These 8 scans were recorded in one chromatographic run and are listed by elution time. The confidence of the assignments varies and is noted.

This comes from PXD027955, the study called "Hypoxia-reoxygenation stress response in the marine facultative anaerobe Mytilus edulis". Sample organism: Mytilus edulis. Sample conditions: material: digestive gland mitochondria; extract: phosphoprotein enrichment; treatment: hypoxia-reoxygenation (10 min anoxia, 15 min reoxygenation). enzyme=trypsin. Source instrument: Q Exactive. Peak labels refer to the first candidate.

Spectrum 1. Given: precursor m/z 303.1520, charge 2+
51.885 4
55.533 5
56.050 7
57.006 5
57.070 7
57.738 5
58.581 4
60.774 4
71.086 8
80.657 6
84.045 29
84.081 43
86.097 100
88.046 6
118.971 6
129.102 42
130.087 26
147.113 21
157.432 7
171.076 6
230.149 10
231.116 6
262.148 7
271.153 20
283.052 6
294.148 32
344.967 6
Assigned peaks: nothing assigned
Putative peptide: no reliable match

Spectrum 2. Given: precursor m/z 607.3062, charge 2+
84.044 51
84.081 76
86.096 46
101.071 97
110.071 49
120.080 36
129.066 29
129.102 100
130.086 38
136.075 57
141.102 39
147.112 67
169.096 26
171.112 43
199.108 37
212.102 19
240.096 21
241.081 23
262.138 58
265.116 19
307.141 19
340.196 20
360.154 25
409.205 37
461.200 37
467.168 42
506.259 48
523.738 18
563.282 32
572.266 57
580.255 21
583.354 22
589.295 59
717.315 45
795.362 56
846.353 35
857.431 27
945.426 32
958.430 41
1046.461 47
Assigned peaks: nothing assigned
Putative peptide: not identified

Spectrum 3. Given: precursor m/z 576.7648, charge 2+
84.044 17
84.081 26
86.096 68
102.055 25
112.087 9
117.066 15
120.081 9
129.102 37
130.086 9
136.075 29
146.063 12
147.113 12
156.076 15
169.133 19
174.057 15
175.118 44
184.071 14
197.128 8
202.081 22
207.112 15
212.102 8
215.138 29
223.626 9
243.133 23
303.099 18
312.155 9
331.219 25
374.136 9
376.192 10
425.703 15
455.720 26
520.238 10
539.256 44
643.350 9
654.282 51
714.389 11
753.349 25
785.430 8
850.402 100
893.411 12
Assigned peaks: 84.04 -> imm E-18; 102.06 -> imm E; 112.09 -> imm R-17; 175.12 -> y1; 184.07 -> b2-18; 202.08 -> b2; 331.22 -> y2; 425.70 -> y6^2; 850.40 -> y6
Putative peptide: SNTWM[Oxidation]EGRR (40%); alternatively something unlisted (60%)

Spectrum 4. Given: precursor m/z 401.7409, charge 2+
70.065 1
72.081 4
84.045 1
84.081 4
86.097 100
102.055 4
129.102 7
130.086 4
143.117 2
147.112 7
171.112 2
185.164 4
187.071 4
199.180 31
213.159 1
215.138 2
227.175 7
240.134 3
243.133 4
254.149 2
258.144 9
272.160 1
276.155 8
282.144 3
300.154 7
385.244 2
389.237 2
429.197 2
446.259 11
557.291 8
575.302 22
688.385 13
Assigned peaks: nothing assigned
Putative peptide: unidentified

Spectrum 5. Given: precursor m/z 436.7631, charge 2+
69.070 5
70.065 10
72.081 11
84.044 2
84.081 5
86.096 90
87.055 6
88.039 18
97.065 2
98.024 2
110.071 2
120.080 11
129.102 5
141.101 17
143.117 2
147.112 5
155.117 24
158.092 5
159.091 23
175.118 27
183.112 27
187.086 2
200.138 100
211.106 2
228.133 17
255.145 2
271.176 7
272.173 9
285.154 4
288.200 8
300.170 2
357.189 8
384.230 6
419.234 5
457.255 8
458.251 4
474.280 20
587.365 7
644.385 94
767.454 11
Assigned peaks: nothing assigned
Putative peptide: not identified

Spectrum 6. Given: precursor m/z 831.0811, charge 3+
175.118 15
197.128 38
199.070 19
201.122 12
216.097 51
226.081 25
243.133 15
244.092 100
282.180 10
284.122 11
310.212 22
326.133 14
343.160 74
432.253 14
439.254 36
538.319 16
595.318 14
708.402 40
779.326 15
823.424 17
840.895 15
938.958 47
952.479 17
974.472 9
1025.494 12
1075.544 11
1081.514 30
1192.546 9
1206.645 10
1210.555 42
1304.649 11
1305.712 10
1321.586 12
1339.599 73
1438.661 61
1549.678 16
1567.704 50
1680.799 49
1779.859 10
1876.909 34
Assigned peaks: nothing assigned
Putative peptide: unidentified

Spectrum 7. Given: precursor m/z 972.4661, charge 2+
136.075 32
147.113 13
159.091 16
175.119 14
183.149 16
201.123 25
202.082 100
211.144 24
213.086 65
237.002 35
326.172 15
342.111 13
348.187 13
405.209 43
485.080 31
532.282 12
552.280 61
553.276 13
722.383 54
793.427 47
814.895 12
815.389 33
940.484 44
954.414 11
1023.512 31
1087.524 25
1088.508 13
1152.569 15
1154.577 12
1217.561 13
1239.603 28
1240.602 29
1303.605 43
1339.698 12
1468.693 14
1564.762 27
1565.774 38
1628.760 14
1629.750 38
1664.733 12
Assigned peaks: nothing assigned
Putative peptide: not identified

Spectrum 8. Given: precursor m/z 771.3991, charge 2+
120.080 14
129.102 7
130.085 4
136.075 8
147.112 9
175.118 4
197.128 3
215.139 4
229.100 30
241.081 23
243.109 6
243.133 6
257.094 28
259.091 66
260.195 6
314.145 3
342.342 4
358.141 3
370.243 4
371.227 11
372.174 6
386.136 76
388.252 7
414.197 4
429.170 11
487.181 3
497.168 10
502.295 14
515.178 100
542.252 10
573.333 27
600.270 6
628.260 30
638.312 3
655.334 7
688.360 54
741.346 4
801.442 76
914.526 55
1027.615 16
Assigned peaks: nothing assigned
Putative peptide: unassigned